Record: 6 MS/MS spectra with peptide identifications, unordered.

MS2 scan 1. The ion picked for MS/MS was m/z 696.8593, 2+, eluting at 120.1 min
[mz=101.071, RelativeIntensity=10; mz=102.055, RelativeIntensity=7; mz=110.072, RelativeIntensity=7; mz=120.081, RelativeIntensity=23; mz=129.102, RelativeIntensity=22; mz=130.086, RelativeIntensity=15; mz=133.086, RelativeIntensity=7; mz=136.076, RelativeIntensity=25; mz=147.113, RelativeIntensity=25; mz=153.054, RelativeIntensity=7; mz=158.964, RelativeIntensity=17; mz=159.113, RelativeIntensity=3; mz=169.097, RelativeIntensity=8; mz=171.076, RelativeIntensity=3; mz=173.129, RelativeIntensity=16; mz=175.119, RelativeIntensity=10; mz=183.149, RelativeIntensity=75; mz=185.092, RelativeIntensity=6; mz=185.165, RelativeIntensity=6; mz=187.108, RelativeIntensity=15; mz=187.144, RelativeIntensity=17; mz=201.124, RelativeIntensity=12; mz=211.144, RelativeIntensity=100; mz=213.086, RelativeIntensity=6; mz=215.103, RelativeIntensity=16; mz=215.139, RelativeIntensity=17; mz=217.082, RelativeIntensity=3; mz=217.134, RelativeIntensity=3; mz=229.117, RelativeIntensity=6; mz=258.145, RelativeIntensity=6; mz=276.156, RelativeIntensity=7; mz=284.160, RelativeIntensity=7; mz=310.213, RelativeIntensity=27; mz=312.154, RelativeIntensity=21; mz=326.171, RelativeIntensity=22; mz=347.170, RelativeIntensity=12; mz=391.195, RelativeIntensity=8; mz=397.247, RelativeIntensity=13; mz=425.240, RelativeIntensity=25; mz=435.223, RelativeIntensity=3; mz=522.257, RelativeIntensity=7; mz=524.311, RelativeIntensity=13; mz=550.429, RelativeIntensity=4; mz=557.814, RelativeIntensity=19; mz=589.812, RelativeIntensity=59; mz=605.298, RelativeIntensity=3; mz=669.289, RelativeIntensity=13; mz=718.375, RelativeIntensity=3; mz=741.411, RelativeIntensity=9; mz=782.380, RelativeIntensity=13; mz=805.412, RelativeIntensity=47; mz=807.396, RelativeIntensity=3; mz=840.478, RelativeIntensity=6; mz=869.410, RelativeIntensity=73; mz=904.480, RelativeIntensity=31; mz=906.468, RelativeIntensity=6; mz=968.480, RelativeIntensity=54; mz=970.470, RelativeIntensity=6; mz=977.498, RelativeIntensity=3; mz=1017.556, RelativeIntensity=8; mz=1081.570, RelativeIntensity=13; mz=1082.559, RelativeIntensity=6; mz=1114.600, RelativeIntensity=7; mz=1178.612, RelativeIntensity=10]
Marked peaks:
147.11  y1 +K
276.16  y2 +E
522.26  y4 +M(ox)V
669.29  y5 +M(ox)
782.38  y6 +L
869.41  y7 +S
968.48  y8 +V
1081.57  y9 +L
1178.61  y10 +P
589.81  y10 2+
215.10  b2 +VD
312.15  b3 +P
425.24  b4 +L
524.31  b5 +V
129.10  y1-H2O
130.09  y1-NH3
258.15  y2-H2O
605.30  y5-CH4SO
805.41  y7-CH4SO
904.48  y8-CH4SO
557.81  y10-CH4SO 2+
187.11  a2
284.16  a3
397.25  a4
310.21  int. PLV
326.17  int. DPL
102.06  E immonium
Plausible peptides:
* VDPLVSLM(ox)M(ox)VEK [high, 99%]
Observed mass: 1391.704 Da

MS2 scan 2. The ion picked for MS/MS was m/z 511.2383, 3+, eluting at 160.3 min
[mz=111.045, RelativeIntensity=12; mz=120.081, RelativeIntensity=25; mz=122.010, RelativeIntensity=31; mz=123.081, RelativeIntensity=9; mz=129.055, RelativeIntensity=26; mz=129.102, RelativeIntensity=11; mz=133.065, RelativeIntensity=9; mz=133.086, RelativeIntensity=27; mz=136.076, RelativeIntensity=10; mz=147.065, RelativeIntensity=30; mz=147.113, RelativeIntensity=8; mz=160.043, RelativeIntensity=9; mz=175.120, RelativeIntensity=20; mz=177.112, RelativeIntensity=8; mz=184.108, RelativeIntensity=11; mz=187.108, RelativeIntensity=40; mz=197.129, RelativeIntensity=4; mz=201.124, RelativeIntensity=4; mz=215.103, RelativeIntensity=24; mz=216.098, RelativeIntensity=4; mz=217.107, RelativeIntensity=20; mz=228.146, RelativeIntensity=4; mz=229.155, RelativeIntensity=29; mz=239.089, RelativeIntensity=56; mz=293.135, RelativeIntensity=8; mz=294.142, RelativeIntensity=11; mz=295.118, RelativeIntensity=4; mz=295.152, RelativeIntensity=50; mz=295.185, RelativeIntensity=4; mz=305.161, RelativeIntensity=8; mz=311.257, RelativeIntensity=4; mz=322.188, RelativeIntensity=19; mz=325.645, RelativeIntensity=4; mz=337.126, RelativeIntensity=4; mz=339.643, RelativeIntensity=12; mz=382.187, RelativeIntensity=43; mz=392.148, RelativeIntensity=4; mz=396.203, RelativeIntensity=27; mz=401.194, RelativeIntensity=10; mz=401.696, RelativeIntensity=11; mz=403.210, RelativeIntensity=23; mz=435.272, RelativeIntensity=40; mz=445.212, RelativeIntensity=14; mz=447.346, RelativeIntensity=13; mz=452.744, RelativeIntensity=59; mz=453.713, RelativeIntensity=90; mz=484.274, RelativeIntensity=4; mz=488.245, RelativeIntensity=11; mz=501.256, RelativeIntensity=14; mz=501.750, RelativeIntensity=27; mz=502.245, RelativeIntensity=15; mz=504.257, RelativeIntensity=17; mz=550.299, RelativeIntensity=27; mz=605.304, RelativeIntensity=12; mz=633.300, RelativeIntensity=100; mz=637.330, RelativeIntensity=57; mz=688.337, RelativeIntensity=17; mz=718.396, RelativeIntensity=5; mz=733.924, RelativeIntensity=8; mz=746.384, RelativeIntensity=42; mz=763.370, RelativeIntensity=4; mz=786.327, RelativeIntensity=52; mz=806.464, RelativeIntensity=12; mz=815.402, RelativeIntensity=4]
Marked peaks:
175.12  y1 +R
322.19  y2 +F
435.27  y3 +L
550.30  y4 +D
637.33  y5 +S
786.33  y6 +C(mmts)
228.15  b2 +AR
504.26  b4 +FE
633.30  b5 +E
746.38  b6 +L
305.16  y2-NH3
605.30  a5
120.08  F immonium
Plausible peptides:
* ARFEELC(mmts)SDLFR [high, 99%]
Observed mass: 1530.693 Da

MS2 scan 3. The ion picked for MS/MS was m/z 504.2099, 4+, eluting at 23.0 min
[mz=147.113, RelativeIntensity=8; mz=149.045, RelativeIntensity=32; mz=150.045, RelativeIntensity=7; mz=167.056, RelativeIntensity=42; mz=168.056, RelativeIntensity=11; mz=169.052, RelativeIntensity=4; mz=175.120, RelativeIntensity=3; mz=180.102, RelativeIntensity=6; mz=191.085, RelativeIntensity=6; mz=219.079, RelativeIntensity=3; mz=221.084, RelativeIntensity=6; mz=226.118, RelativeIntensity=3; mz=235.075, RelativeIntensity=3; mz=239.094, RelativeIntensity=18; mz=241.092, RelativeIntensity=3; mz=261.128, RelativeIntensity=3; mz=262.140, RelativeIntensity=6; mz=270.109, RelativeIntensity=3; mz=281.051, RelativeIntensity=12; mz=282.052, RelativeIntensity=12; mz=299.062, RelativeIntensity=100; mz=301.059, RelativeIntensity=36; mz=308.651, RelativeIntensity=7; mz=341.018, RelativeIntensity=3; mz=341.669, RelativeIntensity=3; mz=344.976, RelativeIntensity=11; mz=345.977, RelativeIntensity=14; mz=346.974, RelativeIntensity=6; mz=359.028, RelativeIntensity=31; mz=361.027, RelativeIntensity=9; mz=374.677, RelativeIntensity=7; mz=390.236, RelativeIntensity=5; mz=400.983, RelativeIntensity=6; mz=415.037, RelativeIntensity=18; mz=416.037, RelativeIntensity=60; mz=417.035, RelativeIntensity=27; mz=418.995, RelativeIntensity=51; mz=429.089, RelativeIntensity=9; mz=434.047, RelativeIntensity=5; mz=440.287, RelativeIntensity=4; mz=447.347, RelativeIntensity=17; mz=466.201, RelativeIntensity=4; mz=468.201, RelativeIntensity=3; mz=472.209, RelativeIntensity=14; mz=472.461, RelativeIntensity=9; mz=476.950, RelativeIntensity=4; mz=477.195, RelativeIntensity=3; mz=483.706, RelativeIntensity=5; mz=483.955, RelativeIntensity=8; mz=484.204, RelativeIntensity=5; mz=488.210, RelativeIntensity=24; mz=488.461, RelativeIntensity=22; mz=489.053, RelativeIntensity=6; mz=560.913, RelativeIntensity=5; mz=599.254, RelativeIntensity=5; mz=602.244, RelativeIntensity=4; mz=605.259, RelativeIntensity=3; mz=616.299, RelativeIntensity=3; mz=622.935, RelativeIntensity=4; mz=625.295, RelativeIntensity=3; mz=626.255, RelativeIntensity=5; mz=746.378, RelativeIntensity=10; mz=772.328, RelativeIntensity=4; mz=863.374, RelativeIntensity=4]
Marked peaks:
147.11  y1 +K
262.14  y2 +D
390.24  y3 +K
374.68  y6 2+ +DQD
863.37  y7 +D
466.20  y11 3+
560.91  y13 3+ +FH
599.25  y14 3+ +D
622.94  y15 3+ +A
219.08  b2 +M(ox)A
616.30  y5-NH3
308.65  y5-NH3 2+
270.11  b3-CH4SO
191.09  a2
488.21  prec-CH4SO 4+
488.46  prec-CH4SO 4+ 13C
Plausible peptides:
* M(ox)ADFHKEEM(ox)DDQDKDK [fairly high, 90%]
Observed mass: 2012.810 Da

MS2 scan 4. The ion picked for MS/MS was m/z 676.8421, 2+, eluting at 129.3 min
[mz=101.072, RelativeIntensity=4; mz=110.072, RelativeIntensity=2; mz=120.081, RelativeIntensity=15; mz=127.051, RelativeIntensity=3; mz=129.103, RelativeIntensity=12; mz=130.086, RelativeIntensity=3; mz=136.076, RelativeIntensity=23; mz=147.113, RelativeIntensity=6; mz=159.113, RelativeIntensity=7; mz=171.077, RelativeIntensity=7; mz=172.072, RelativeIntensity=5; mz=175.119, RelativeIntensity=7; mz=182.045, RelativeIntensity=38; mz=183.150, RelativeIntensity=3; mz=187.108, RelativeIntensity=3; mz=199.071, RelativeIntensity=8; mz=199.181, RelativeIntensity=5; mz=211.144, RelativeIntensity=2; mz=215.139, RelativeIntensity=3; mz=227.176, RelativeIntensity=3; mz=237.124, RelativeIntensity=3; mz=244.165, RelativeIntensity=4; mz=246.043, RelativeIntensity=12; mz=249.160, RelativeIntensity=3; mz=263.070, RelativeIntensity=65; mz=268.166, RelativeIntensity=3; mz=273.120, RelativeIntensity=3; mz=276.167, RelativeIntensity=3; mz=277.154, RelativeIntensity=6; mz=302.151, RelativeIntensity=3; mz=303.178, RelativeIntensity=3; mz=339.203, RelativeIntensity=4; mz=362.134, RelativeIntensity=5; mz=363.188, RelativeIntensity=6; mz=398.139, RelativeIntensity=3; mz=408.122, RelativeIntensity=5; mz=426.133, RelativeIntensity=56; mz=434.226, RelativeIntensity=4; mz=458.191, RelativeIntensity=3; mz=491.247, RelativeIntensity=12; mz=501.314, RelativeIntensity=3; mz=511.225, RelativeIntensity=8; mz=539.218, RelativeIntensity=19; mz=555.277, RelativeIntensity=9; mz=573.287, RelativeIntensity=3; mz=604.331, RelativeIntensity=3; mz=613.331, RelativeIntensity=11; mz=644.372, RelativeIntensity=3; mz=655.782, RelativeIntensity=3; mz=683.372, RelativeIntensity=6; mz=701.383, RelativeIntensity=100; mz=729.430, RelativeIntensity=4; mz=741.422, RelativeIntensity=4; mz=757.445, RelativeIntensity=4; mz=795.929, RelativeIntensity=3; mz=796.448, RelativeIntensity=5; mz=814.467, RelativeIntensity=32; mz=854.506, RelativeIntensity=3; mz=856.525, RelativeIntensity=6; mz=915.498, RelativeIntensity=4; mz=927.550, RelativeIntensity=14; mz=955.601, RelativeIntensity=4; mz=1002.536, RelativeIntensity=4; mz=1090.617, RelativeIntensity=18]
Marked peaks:
147.11  y1 +K
363.19  y3 +TD
434.23  y4 +A
491.25  y5 +G
604.33  y6 +L
701.38  y7 +P
814.47  y8 +I
927.55  y9 +L
1090.62  y10 +Y
263.07  b2 +DM(ox)
426.13  b3 +Y
539.22  b4 +L
129.10  y1-H2O
130.09  y1-NH3
683.37  y7-H2O
199.07  b2-CH4SO
362.13  b3-CH4SO
408.12  b3-H2O
398.14  a3
511.23  a4
183.15  int. IP-CO
199.18  int. LI-CO
211.14  int. IP
227.18  int. LI
249.16  int. YL-CO
268.17  int. PLG
277.15  int. YL
339.20  int. PLGA
555.28  int. PLGATD
136.08  Y immonium
Plausible peptides:
* DM(ox)YLIPLGATDK [high, 99%]
Observed mass: 1351.670 Da

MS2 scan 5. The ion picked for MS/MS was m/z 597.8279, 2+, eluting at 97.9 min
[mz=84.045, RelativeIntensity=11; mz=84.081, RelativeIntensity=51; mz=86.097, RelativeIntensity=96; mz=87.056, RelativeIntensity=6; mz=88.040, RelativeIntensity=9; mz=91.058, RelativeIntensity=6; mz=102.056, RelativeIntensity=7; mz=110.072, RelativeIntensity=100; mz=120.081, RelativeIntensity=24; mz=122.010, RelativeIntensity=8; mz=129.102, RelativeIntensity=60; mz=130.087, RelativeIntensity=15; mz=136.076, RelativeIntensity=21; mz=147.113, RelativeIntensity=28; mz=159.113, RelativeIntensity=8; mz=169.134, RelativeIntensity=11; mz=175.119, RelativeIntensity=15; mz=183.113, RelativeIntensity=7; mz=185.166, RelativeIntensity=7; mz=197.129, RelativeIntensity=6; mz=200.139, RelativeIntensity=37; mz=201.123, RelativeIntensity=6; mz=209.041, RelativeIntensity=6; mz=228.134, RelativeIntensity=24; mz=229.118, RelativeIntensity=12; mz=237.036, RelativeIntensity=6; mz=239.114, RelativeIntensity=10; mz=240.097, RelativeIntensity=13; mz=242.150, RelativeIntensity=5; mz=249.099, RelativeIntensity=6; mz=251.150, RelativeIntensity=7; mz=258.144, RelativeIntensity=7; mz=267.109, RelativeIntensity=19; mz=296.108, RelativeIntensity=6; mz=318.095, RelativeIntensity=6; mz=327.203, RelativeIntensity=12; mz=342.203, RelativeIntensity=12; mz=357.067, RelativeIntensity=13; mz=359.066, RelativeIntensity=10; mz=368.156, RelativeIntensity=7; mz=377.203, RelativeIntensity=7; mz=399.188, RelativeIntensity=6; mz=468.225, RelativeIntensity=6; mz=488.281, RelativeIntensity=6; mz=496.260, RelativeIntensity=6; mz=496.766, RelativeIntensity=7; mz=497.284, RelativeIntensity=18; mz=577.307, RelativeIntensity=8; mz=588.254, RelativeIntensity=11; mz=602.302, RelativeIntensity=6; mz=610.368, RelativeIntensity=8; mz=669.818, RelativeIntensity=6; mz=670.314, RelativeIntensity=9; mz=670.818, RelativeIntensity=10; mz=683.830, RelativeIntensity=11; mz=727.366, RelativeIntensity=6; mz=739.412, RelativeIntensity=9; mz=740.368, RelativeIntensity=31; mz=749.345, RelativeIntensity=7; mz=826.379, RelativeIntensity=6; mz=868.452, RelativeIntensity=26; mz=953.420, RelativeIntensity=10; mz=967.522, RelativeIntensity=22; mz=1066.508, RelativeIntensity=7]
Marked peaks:
175.12  y1 +R
497.28  y4 +PQP
610.37  y5 +L
739.41  y6 +E
868.45  y7 +E
967.52  y8 +V
228.13  b2 +NL
327.20  b3 +V
87.06  a1
200.14  a2
342.20  int. LVE
84.05  E-H2O immonium
86.10  L/I immonium
102.06  E immonium
Plausible peptides:
* NLVEELPQPR [high, 99%]
Observed mass: 1193.641 Da

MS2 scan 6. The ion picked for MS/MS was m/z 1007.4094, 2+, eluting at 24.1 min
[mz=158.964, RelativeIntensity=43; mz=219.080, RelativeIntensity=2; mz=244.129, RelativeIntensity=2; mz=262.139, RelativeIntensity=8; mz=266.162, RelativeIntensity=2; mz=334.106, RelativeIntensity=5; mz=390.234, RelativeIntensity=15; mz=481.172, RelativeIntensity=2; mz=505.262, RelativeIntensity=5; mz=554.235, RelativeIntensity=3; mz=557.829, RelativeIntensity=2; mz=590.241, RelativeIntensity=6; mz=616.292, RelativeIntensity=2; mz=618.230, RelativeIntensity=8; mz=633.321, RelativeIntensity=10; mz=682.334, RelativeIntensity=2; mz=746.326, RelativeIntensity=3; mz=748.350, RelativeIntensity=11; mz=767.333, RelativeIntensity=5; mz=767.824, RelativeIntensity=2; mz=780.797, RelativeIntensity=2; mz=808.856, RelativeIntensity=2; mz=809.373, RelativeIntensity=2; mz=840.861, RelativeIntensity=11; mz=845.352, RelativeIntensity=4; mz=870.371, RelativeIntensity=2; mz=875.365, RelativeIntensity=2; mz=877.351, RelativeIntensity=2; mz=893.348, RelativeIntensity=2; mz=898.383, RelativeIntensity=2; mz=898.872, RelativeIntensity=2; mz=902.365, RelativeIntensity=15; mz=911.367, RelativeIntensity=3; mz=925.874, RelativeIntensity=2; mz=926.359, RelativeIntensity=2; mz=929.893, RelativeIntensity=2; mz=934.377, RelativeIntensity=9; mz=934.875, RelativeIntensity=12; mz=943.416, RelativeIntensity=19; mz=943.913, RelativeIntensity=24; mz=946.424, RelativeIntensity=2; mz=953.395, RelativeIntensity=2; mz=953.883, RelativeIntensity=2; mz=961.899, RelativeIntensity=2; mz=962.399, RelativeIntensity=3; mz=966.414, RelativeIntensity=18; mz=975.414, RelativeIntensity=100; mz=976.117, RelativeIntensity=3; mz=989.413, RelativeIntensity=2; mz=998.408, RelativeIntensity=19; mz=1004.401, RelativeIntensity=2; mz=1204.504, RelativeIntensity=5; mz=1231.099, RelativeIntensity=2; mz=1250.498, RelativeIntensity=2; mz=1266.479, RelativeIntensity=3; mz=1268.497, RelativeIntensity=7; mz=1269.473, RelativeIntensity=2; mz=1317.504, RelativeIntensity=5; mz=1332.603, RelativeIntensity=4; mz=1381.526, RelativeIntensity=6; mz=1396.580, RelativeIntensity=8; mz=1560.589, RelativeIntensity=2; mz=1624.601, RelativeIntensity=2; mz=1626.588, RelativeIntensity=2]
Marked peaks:
262.14  y2 +DK
390.23  y3 +K
505.26  y4 +D
633.32  y5 +Q
748.35  y6 +D
1268.50  y10
1396.58  y11 +K
767.33  y12 2+ +H
840.86  y13 2+ +F
898.38  y14 2+ +D
219.08  b2 +M(ox)A
334.11  b3 +D
481.17  b4 +F
618.23  b5 +H
746.33  b6 +K
875.37  b7 +E
1004.40  b8 +E
1266.48  b10 +M(ox)D
1381.53  b11 +D
1624.60  b13 +QD
934.38  b15 2+ +KD
244.13  y2-H2O
616.29  y5-NH3
845.35  y7-H2O
1204.50  y10-CH4SO
1250.50  y10-H2O
554.24  b5-CH4SO
682.33  b6-CH4SO
1317.50  b11-CH4SO
1560.59  b13-CH4SO
590.24  a5
975.41  prec-CH4SO 2+
998.41  prec-H2O 2+
934.88  b15 2+ 13C
Plausible peptides:
* M(ox)ADFHKEEM(ox)DDQDKDK [high, 99%]
Observed mass: 2012.804 Da

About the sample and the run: Origin (species): Homo sapiens. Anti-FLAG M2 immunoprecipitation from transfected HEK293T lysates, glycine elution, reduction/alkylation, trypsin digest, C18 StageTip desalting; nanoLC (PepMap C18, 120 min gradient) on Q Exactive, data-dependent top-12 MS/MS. The enzyme used for digestion was trypsin. Spectra from Q Exactive, fragmentation method HCD.